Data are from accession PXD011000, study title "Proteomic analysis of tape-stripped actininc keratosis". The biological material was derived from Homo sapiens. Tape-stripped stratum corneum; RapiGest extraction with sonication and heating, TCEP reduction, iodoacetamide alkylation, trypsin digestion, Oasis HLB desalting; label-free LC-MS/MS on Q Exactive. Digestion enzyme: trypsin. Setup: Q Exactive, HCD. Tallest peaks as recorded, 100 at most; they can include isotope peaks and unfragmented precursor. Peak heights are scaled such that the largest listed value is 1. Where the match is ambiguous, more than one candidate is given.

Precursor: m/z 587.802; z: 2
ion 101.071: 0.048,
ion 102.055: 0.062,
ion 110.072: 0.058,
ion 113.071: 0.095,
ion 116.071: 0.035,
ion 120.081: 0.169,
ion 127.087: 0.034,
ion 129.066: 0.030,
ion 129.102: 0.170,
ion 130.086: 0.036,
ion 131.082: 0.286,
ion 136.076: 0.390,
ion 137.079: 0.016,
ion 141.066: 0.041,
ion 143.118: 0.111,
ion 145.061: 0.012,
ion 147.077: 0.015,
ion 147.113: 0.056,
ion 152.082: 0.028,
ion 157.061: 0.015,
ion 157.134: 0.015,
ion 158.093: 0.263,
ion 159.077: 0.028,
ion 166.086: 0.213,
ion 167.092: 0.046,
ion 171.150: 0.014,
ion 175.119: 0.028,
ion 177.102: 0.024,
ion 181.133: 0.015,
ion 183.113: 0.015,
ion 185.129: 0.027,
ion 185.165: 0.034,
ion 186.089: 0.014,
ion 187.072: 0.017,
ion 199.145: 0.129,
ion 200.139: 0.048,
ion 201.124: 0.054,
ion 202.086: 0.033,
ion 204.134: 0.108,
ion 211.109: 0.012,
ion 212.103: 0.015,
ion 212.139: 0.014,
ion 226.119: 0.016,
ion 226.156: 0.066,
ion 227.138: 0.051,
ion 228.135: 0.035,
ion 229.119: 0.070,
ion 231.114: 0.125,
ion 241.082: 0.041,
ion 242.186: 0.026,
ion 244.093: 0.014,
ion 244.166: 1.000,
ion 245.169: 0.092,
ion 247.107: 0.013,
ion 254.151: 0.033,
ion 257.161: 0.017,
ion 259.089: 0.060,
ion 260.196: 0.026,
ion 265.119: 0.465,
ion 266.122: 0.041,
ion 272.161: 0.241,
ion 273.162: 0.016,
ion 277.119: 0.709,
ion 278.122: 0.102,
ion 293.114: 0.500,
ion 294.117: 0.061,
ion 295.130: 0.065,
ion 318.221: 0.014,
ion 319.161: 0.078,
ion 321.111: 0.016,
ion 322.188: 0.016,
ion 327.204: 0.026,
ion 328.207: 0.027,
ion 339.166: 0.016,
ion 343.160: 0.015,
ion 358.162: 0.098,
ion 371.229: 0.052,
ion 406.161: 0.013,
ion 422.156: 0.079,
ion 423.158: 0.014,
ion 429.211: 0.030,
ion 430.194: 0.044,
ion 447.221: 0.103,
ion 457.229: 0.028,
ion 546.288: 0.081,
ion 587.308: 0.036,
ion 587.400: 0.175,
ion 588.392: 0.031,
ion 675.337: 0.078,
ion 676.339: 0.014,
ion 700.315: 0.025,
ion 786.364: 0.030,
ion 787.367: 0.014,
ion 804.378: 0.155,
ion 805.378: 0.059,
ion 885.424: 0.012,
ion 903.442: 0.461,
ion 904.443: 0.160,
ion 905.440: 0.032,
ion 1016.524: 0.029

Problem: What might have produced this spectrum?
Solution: (cam)-TIVEEVQDGK
Conf.: 0.85

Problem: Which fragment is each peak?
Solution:
- imm(Q), 101.071
- imm(E), 102.055
- y1-H2O, 129.102
- y1-NH3, 130.086
- a1, 131.082
- y1, 147.113
- b1, 159.077
- y2, 204.134
- a2, 244.166
- a2 iso1, 245.169
- b2-H2O, 254.151
- b2, 272.161
- b2 iso1, 273.162
- y3, 319.161
- internal-VQD, 343.160
- internal-VEE, 358.162
- b3, 371.229
- y4-H2O, 429.211
- y4-NH3, 430.194
- y4, 447.221
- internal-VEEV, 457.229
- y5, 546.288
- y6, 675.337
- y6 iso1, 676.339
- y7-H2O, 786.364
- y7-H2O iso1, 787.367
- y7, 804.378
- y7 iso1, 805.378
- y8-H2O, 885.424
- y8, 903.442
- y8 iso1, 904.443
- y8 iso2, 905.440
- y9, 1016.524

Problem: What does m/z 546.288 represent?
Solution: The m/z 546.288 peak is y5, meaning the last 5 residues (VQDGK), charge 1+.

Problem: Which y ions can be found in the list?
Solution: y1, y2, y3, y4, y5, y6, y7, y8 and y9.

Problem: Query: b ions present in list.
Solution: b1, b2 and b3.

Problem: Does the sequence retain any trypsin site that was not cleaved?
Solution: No missed sites.